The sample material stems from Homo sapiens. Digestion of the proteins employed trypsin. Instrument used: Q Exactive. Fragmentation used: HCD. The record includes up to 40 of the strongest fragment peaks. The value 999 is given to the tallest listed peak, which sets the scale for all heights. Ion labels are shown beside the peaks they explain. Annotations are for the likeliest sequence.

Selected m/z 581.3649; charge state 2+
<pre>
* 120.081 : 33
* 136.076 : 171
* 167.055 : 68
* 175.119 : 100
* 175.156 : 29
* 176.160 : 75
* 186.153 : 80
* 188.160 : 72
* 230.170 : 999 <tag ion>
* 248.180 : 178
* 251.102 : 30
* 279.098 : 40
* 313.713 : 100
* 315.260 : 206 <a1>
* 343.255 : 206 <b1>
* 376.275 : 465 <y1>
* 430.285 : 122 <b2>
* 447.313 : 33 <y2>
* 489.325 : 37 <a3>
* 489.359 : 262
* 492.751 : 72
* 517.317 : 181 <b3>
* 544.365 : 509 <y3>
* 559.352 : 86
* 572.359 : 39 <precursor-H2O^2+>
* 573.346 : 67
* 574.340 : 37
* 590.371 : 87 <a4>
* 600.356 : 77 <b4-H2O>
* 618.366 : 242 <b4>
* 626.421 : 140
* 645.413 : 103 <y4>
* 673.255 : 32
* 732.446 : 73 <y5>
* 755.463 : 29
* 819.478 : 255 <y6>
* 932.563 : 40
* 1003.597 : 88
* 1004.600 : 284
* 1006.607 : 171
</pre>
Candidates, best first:
* (+229.16)-ISSTPAK(+229.16) | 99%
PTMs: a TMT 6/10/11-plex tag on the N-terminus and a TMT 6/10/11-plex tag on K7
Chemical formula: C46[13C]8H94N10[15N]2O15
Matched intensity: 61%
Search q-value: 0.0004
Protein match: Basement membrane-specific heparan sulfate proteoglycan core protein (HSPG2, P98160)
Protein positions: 3149-3155
Taxon: Homo sapiens
Neutral mass: 1160.715 Da